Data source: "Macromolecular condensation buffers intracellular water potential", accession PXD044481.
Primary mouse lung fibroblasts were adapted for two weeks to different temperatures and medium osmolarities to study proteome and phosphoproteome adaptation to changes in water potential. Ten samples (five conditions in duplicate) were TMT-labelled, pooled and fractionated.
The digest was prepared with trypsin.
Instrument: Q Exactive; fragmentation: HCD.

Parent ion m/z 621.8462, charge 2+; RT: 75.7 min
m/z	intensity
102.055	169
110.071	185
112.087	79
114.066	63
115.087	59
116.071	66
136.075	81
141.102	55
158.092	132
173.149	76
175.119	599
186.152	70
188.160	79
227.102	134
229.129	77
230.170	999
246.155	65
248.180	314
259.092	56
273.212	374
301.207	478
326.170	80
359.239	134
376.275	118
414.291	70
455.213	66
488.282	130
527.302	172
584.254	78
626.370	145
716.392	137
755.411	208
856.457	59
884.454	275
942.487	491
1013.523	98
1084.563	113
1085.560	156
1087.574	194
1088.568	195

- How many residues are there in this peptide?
  Number of residues: 9.

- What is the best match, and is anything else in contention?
  [+229.1629]-APEVEELAR
ID confidence: 0.99

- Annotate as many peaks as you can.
  230.170 is tag ion, 175.119 is y1+, 942.487 is y8+, 301.207 is b1+, 273.212 is a1+, 884.454 is b6+, 755.411 is b5+, 527.302 is b3+, 102.055 is imm(E), 626.370 is b4+, 716.392 is y6+, 359.239 is y3+, 227.102 is int PE, 158.092 is y1-NH3+, 488.282 is y4+, 326.170 is int PEV, 112.087 is imm(R-NH3), 584.254 is int PEVEE, 229.129 is y2-NH3+, 455.213 is int PEVE, 246.155 is y2+, 856.457 is a6+, 259.092 is int EE